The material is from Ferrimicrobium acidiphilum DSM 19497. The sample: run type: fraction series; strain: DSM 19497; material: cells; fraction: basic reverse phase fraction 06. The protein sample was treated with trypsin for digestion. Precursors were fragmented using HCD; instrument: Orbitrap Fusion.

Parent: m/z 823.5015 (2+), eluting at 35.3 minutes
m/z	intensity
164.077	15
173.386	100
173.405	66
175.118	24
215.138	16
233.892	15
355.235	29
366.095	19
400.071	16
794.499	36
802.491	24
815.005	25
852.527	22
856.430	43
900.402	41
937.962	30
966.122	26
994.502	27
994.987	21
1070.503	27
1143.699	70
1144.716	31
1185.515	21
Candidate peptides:
#1 ILQMPLRPPVVNIR (0.60)
Precursor neutral mass: 1644.988 Da
Annotation: y1 (175.12) | y7 (794.50) | b3 (355.24) | b7 (852.53) | y10-NH3 (1143.70)